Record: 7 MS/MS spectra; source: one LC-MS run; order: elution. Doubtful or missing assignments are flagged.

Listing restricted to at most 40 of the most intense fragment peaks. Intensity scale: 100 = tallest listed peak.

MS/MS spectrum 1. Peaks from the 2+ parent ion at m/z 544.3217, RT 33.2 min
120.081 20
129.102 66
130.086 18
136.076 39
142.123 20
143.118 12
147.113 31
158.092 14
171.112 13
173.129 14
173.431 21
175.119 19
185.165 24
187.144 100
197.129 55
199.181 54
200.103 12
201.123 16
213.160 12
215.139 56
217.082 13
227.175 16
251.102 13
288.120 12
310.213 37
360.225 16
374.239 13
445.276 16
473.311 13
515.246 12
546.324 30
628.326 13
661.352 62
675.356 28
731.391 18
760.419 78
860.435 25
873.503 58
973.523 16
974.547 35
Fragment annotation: y1 147.113, y3 374.239, y4 445.276, y5 546.324, y6 661.352, y7 760.419, y8 873.503, y9 974.547, b2 215.139, y1-18 129.102, y1-17 130.086, b2-18 197.129, b3-18 310.213, a2 187.144, int. LV-28 185.165, int. AQ 200.103, int. LV 213.160, int. DT 217.082, int. DTA 288.120
Leading candidate: ITLVDTAQVK
Estimated confidence: 99%
Monoisotopic mass: 1086.6285 Da
Error: +0.3 ppm
Order taken from the database: Q8-V9

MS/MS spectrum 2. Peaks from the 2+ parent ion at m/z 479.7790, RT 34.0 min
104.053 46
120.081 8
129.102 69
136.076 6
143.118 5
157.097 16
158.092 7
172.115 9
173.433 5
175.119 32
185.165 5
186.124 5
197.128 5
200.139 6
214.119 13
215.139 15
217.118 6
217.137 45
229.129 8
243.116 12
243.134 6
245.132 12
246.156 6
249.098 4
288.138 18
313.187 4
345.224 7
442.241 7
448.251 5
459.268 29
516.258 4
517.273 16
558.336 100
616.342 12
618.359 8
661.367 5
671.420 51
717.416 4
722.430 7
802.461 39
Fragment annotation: y1 175.119, y2 246.156, y3 345.224, y4 459.268, y5 558.336, y6 671.420, y7 802.461, b2 157.097, b3 288.138, y1-17 158.092, y2-17 229.129, y4-17 442.241, a2 129.102, int. VN-28 186.124, int. VN 214.119, int. MI-28 217.137, int. MI 245.132, int. VNV 313.187, immonium M 104.053
Leading candidate: GVMIVNVAR
Estimated confidence: 99%
Monoisotopic mass: 957.5430 Da
Error: +0.5 ppm
Order taken from the database: G1-V2

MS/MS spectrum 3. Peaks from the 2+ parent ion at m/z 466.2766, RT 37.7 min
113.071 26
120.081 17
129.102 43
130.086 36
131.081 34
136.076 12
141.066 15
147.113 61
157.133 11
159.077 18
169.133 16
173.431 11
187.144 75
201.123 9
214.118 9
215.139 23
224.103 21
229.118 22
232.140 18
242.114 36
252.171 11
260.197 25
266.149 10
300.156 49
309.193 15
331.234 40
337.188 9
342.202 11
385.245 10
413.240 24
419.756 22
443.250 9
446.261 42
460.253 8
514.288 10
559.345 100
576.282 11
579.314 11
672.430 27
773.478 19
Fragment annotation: y1 147.113, y2 260.197, y3 331.234, y4 446.261, y5 559.345, y6 672.430, y7 773.478, b2 159.077, y1-18 129.102, y1-17 130.086, b2-18 141.066, b3-18 242.114, a2 131.081, int. TI-28 187.144, int. LD-28 201.123, int. TI 215.139, int. LD 229.118, int. LDA 300.156, int. ILD 342.202, int. ILDA 413.240, int. TILD 443.250
Leading candidate: GTTILDAIK
Estimated confidence: 50%
Close rivals: GTTLLDAIK (confidence 50%)
Mass alone cannot separate the I and L versions.

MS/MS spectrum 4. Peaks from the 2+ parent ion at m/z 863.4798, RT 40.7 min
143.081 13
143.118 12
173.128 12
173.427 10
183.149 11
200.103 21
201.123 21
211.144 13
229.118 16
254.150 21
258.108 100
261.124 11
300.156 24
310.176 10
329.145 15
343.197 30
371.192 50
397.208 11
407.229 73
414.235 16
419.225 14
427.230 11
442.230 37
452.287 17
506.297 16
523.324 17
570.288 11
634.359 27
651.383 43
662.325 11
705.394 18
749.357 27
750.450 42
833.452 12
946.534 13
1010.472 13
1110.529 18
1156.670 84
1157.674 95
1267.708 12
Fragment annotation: y2 310.176, y3 407.229, y4 506.297, y5 634.359, y6 705.394, y7 833.452, y8 946.534, y10 1156.670, b2 143.081, b3 258.108, b4 371.192, b5 442.230, b6 570.288, y11-17 1267.708, a4 343.197, a5 414.235, int. PL-28 183.149, int. AQ 200.103, int. DL-28 201.123, int. PL 211.144, int. DL 229.118, int. PY 261.124, int. ADL 300.156, int. QAQV 427.230, int. QPLL 452.287, int. PLLQA 523.324, int. PLLQAQ 651.383, y10 13C 1157.674
Leading candidate: AADLAQPLLQAQVPYK
Estimated confidence: 50%
Close rivals: AADLAQPLIQAQVPYK (confidence 50%)
Mass alone cannot separate the I and L versions.

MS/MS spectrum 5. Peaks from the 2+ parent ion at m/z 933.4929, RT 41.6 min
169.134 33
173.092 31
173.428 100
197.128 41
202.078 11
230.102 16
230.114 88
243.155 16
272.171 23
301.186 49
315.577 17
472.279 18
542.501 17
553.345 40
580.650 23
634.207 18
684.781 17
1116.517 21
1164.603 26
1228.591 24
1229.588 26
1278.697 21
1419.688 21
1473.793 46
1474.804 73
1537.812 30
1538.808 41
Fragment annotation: y2 272.171, y5 553.345, y12 1228.591, y15 1537.812, b2 173.092, b3 230.114, y12-64 1164.603, y12 13C 1229.588, y15 13C 1538.808
Leading candidate: TAGVPVILDAGGM(+15.99)DAPLPR
Estimated confidence: 90%
Monoisotopic mass: 1864.9717 Da
Error: -0.2 ppm
Order taken from the database: T1-A2, P5-I7, L8-D14, A15-L17, P18-R19

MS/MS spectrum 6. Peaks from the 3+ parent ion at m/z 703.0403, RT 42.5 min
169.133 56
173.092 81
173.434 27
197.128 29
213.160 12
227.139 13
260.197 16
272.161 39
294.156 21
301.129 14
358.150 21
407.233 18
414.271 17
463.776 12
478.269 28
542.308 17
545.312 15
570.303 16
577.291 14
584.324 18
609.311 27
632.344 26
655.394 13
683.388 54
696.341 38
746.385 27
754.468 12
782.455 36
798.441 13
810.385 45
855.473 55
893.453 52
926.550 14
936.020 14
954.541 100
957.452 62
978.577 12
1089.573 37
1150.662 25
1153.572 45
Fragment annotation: y2 260.197, y3 407.233, y4 478.269, y5 609.311, y6 696.341, y7 810.385, y8 957.452, y10 1153.572, y10^2+ 577.291, b2 173.092, b3 272.161, b8 855.473, b9 954.541, b11 1150.662, y4-64 414.271, y5-64 545.312, y6-64 632.344, y7-64 746.385, y8-64 893.453, y10-64 1089.573, a9 926.550, int. VP-28 169.133, int. VP 197.128, int. VL 213.160, int. HGV 294.156, int. YH 301.129, int. YHG 358.150
Leading candidate: TAVLLYHGVPVFNSMAM(+15.99)LK
Estimated confidence: 99%
Monoisotopic mass: 2106.1006 Da
Error: -0.7 ppm
Order taken from the database: T1-A2, L4-G8, P10-V11, L18-K19

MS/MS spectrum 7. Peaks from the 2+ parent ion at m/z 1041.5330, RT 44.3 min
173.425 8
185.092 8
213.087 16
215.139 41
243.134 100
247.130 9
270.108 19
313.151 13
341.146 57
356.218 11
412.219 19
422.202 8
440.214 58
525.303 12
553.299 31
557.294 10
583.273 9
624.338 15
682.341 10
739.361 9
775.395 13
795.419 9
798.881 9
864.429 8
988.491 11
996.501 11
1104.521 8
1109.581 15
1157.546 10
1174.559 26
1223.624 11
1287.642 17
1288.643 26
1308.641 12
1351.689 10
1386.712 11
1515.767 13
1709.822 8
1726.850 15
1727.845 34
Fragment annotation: y2 247.130, y9 988.491, y11 1174.559, y12 1287.642, y13 1386.712, y17 1726.850, b2 243.134, b3 356.218, b8 795.419, y17-17 1709.822, a2 215.139, int. PDG 270.108, int. PDGA 341.146, int. PDGAV 440.214, int. PDGAVI 553.299, y12 13C 1288.643
Leading candidate: LEIPDGAVIADKEINGAEDL
Estimated confidence: 90%
Monoisotopic mass: 2081.0528 Da
Error: -0.7 ppm
Order taken from the database: L1-E2, P4-A7, A10-D11, K12-E18, D19-L20

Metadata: Salmon, beef fat and beetroot were mixed in 20% steps (21 mixtures), cooked repeatedly in ceramic vessels and the charred foodcrust was sampled after the 1st, 5th and 9th cooking and after 52 days of burial. Proteomics tested how well the recovered proteins reflect the food input. This deposit holds a few food reference runs and a foodcrust run. Foodcrust extracted in 6 M GuHCl, reduced/alkylated (TCEP/CAA), SP3 bead clean-up, trypsin digestion, C18 ZipTip desalting; nanoLC C18 on Orbitrap Fusion, positive mode DDA top12, HCD. Digestion enzyme: trypsin. Mass spectrometer: Orbitrap Fusion. Fragmentation method: HCD.